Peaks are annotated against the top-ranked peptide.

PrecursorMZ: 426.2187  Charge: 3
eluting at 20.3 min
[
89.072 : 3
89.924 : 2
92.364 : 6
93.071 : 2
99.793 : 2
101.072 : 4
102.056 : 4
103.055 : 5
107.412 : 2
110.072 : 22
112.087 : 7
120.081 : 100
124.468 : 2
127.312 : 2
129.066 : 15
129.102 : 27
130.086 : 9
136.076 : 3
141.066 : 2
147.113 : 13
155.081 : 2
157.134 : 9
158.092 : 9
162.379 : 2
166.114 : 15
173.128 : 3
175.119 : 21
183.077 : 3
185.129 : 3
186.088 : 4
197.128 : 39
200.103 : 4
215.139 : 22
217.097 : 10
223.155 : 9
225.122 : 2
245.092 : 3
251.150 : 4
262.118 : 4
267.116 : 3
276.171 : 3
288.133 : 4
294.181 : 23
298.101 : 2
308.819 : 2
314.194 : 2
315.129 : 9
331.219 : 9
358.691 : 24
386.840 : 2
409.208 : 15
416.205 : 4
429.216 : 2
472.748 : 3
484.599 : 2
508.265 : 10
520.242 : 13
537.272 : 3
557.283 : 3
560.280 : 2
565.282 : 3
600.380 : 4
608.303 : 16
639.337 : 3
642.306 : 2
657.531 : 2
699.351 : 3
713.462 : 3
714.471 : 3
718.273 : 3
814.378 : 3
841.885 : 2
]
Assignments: [(175.119, "y1"), (331.219, "y2"), (166.114, "y2++"), (358.691, "y6++"), (416.205, "y7++"), (472.748, "y8++"), (508.265, "y9++"), (565.282, "y10++"), (262.118, "b2"), (158.092, "y1-NH3"), (314.194, "y2-NH3"), (699.351, "y6-NH3"), (245.092, "b2-NH3"), (429.216, "b4-NH3"), (814.378, "b8-NH3"), (112.087, "immonium R-NH3"), (120.081, "immonium F")]
Rank 1: FNALDGNVDRR - near certain
Modifications: none; Calculated monoisotopic mass: 1275.6320 Da; Precursor error: +1.8 ppm; Share of listed intensity explained: 38%; Cleavages seen: 7 of 10; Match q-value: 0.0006; Source protein: ADP-ribose pyrophosphatase, mitochondrial (nudt9, A0A1S3R6L1); Species: Salmo salar; Measured neutral mass: 1275.634 Da

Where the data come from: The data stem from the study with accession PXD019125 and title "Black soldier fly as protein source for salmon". The biological source of the sample is Salmo salar. Experimental condition: material: skin mucus; time: 7 weeks of feeding. Enzyme: trypsin. Fragment spectra were generated by HCD and measured on Q Exactive.